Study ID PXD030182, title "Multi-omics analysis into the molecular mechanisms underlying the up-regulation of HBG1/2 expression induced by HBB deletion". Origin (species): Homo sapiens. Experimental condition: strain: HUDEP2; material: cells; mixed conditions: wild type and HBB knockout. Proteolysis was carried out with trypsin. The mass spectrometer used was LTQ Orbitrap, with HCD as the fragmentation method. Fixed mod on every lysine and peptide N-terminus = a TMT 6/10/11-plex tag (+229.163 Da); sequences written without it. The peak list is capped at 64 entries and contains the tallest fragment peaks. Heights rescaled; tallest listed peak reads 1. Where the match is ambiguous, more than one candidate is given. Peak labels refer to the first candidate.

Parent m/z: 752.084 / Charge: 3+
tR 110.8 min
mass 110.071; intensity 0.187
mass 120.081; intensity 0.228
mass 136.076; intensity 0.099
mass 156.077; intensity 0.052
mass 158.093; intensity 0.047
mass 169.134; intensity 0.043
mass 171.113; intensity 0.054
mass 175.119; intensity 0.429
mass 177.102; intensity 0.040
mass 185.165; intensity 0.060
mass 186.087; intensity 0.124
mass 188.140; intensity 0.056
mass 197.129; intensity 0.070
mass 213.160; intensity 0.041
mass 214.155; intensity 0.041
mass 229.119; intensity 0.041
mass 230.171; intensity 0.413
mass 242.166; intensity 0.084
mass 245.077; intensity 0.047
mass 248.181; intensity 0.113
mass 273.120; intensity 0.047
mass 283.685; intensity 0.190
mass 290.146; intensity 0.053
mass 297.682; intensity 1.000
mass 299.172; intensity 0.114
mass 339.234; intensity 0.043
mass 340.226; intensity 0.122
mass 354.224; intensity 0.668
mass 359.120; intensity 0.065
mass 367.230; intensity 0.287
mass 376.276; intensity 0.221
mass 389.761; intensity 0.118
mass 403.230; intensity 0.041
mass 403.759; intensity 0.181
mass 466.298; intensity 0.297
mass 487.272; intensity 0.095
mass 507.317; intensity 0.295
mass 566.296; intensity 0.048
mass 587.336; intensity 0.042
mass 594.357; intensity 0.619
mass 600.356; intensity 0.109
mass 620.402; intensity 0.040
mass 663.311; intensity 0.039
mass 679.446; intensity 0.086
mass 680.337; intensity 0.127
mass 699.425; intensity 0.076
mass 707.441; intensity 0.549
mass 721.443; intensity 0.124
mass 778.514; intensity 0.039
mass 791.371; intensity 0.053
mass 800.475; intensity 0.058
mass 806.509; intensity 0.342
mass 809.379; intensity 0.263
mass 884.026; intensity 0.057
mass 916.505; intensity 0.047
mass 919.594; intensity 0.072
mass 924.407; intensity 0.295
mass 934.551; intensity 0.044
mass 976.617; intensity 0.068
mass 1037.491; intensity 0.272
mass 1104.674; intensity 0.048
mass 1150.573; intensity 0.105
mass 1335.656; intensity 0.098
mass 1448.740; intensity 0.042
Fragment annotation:
175.12: y1
290.15: y2
403.23: y3
566.30: y4
680.34: y5
809.38: y6
924.41: y7
1037.49: y8
1150.57: y9
1335.66: y11
1448.74: y12
367.23: b1
466.30: b2
594.36: b3
297.68: b3++
707.44: b4
354.22: b4++
806.51: b5
403.76: b5++
919.59: b6
976.62: b7
1104.67: b8
158.09: y1-NH3
273.12: y2-NH3
663.31: y5-NH3
791.37: y6-H2O
339.23: a1
679.45: a4
778.51: a5
171.11: LG internal
185.17: LV-CO internal
186.09: GQ internal
213.16: LV internal
229.12: ID internal
245.08: DE internal
299.17: LGQ internal
359.12: DEN internal
110.07: imm(H)
136.08: imm(Y)
230.17: tag ion
Best hit: HVQLVLGQLIDENYLDR (firm, 99%)
Modified residues: only the fixed ones | Chemical formula: C98[13C]4H165N26[15N]O30 | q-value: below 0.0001 | Protein: E3 UFM1-protein ligase 1 (UFL1, O94874) | Protein's organism: Homo sapiens | Measured neutral mass: 2253.230 Da | Order taken from the database: none
Probable co-eluting peptide: EQIVTIGNKPVETIGFDSIMK, charge 4, m/z 752.44; its peaks: y1 376.28, b2 487.27, y2 507.32, b3 600.36, y3 620.40, b4 699.43, b5 800.48